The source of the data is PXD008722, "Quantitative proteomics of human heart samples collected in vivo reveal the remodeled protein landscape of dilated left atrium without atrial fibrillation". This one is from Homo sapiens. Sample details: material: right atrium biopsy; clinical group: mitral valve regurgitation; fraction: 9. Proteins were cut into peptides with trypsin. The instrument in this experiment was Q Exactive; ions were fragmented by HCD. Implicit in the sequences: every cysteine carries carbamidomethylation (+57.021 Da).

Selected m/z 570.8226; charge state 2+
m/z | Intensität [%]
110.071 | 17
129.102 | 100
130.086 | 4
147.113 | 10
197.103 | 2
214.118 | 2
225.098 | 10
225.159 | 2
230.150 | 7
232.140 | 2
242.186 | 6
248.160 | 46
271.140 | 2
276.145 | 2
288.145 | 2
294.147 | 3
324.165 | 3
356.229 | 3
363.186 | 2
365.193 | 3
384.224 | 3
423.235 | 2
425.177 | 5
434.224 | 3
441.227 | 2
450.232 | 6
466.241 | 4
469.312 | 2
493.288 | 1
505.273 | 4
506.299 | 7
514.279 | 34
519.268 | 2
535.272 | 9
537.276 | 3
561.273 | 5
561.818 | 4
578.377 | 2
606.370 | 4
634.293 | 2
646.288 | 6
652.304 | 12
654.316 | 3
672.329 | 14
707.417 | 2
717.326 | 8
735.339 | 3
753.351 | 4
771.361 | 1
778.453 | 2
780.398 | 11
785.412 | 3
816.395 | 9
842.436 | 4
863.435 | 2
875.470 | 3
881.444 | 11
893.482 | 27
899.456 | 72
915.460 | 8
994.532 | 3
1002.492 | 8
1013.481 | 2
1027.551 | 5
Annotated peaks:
147.113 y1 +K
248.160 y2 +T
363.186 y3 +D
434.224 y4 +A
535.272 y5 +T
672.329 y6 +H
785.412 y7 +I
842.436 y8 +G
899.456 y9 +G
450.232 y9^2+
1027.551 y10 +K
514.279 y10^2+
242.186 b2 +IK
356.229 b4 +GG
469.312 b5 +I
606.370 b6 +H
707.417 b7 +T
778.453 b8 +A
893.482 b9 +D
994.532 b10 +T
129.102 y1-18
130.086 y1-17
230.150 y2-18
654.316 y6-18
881.444 y9-18
441.227 y9-18^2+
505.273 y10-18^2+
225.159 b2-17
875.470 b9-18
578.377 a6
561.818 p-18^2+
365.193 int. GGIH
423.235 int. IHTA
425.177 int. HTAD
110.071 imm(H)
ID: IKGGIHTADTK
ID confidence: very high, 99%
Competing matches: -
Elemental formula: C49H85N15O16 | Theoretical neutral mass: 1139.6299 Da | Precursor mass error: +0.7 ppm | Share of listed intensity explained: 77% | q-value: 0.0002 | Species: Homo sapiens